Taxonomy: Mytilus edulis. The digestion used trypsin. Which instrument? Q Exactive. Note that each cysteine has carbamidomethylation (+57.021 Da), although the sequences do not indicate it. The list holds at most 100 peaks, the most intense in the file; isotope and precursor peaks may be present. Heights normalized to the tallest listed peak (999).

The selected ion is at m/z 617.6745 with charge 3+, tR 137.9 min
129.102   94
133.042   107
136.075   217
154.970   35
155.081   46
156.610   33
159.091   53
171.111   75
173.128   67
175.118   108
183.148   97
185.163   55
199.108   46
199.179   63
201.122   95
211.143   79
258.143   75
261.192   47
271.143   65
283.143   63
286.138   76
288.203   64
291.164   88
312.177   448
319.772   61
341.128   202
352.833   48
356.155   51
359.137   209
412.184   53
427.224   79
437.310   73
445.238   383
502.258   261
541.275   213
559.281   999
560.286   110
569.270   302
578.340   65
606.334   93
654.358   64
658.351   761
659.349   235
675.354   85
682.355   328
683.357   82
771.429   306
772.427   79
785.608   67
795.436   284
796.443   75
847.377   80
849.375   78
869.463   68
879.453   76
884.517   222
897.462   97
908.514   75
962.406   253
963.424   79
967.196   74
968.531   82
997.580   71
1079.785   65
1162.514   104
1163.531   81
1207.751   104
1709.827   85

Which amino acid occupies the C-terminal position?
Lysine, i.e. K.

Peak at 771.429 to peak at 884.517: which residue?
The gap comes to 113.088. The residue that fits is leucine or isoleucine (L/I), residue mass 113.084.

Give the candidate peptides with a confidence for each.
DGLPTCPIILIVGGPGSGK (prob. 99%)

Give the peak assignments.
291.16 y3, 445.24 y5, 502.26 y6, 559.28 y7, 658.35 y8, 771.43 y9, 884.52 y10, 1207.75 y13, 286.14 b3, 129.10 y1-H2O, 427.22 y5-H2O, 541.28 y7-H2O, 271.14 y7-H2O++, 258.14 a3, 155.08 int(GP), 171.11 int(GL), 183.15 int(LP-CO), 199.11 int(PT), 211.14 int(LP), 341.13 int(PTC-H2O), 359.14 int(PTC), 437.31 int(PIIL), 569.27 int(PTCPI), 682.36 int(PTCPII), 133.04 immonium C(cam), 560.29 y7 M+1, 659.35 y8 M+1, 683.36 int(PTCPII) M+1, 772.43 y9 M+1

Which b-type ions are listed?
b3.

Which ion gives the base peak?
The ion y7 gives the peak at m/z 559.281; it corresponds to the last 7 residues (GGPGSGK), charge 1+.

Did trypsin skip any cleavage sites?
There are none.